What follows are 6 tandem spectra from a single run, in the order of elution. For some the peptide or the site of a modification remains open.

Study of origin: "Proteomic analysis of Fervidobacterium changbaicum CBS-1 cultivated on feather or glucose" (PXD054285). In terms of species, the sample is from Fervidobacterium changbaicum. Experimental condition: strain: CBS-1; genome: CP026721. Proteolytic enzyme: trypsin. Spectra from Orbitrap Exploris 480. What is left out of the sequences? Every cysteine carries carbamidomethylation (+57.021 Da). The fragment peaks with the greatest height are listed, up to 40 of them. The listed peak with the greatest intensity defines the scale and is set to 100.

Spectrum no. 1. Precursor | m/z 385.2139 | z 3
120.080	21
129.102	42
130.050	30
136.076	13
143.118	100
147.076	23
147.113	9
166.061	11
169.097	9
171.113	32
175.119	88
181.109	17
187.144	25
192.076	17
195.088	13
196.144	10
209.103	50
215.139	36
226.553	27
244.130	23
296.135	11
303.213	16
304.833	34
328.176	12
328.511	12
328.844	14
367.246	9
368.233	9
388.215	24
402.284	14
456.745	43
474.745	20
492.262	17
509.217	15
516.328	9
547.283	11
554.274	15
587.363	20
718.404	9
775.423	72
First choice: AVAHGMANVKR
Confidence in the match: almost certain, 99%
Share of listed intensity explained: 59%
Cleavages seen: 9 of 10
Taxon: Fervidobacterium changbaicum
Peak identities: 175.119 -> y1 | 303.213 -> y2 | 402.284 -> y3 | 516.328 -> y4 | 587.363 -> y5 | 718.404 -> y6 | 775.423 -> y7 | 388.215 -> y7++ | 456.745 -> y8++ | 304.833 -> y8+++ | 492.262 -> y9++ | 328.511 -> y9+++ | 171.113 -> b2 | 143.118 -> a2 | 181.109 -> int AH-CO | 195.088 -> int HG | 209.103 -> int AH | 328.844 -> y9+++ M+1

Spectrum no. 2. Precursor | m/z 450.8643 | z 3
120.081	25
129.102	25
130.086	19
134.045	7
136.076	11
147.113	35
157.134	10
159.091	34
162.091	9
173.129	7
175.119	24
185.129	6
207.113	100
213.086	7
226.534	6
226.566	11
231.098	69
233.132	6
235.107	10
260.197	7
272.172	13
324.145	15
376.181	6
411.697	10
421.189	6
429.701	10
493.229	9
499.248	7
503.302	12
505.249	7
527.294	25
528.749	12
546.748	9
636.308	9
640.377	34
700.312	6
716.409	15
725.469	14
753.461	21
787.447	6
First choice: SFWHSKEM(ox)APD
Confidence in the match: about even, 45%
Peak identities: 134.045 -> y1 | 231.098 -> y2 | 235.107 -> b2 | 421.189 -> b3 | 213.086 -> y2-H2O | 207.113 -> a2 | 120.081 -> immonium F | 159.091 -> immonium W

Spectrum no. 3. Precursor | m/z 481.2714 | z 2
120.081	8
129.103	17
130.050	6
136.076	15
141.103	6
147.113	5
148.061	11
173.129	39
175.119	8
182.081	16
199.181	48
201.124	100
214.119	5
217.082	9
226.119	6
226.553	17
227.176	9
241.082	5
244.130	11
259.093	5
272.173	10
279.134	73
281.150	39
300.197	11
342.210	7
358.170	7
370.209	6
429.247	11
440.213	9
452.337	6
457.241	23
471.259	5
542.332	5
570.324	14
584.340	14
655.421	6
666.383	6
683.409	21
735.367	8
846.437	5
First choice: LLDKNVPY
Confidence in the match: highly likely, 95%
Share of listed intensity explained: 40%
Cleavages seen: 4 of 7
Taxon: Fervidobacterium changbaicum
Peak identities: 182.081 -> y1 | 279.134 -> y2 | 735.367 -> y6 | 227.176 -> b2 | 584.340 -> b5 | 683.409 -> b6 | 342.210 -> b6++ | 666.383 -> b6-NH3 | 199.181 -> a2 | 358.170 -> int DKN | 457.241 -> int DKNV | 471.259 -> int LDKN | 136.076 -> immonium Y

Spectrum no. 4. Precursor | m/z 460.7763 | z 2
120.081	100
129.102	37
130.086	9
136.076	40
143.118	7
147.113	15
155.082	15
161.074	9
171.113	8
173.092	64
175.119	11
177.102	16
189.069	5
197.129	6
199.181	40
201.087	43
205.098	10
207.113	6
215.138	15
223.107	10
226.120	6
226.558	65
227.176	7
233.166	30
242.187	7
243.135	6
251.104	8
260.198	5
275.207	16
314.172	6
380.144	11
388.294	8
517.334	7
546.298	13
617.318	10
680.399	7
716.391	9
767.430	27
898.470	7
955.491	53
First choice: YSTPVLLK
Confidence in the match: less likely, 35%
Peak identities: 147.113 -> y1 | 260.198 -> y2 | 251.104 -> b2 | 129.102 -> y1-H2O | 130.086 -> y1-NH3 | 242.187 -> y2-H2O | 223.107 -> a2 | 136.076 -> immonium Y

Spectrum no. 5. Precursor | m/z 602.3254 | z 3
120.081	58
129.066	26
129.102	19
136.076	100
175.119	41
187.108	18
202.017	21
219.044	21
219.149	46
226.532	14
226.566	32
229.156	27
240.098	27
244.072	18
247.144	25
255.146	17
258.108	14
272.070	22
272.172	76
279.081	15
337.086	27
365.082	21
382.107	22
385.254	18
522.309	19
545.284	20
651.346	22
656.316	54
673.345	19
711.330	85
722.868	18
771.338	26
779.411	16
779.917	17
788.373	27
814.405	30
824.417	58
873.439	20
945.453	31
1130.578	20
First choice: VFLNSIEKQQEAIER via the M+1 peak
Confidence in the match: more likely than not, 80%
Peak identities: 175.119 -> y1 | 873.439 -> y7 | 1130.578 -> y9 | 722.868 -> y12++ | 779.411 -> y13++ | 247.144 -> b2 | 219.149 -> a2 | 120.081 -> immonium F | 779.917 -> y13++ M+1

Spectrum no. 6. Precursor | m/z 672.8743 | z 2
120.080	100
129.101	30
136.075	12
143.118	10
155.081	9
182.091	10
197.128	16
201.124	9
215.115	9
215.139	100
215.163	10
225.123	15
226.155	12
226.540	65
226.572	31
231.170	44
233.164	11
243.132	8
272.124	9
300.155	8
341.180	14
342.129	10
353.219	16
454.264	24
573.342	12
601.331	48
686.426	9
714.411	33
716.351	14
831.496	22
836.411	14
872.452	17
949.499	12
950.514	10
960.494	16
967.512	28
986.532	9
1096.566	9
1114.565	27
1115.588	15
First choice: EIGVDPKDIFLV
Confidence in the match: highly likely, 85%
Share of listed intensity explained: 56%
Cleavages seen: 5 of 11
Taxon: Fervidobacterium changbaicum
Peak identities: 231.170 -> y2 | 831.496 -> y7 | 243.132 -> b2 | 300.155 -> b3 | 967.512 -> b9 | 1114.565 -> b10 | 225.123 -> b2-H2O | 836.411 -> b8-H2O | 949.499 -> b9-H2O | 1096.566 -> b10-H2O | 215.139 -> a2 | 226.155 -> int PK | 272.124 -> int GVD | 341.180 -> int DPK | 454.264 -> int PKDI | 601.331 -> int PKDIF | 120.080 -> immonium F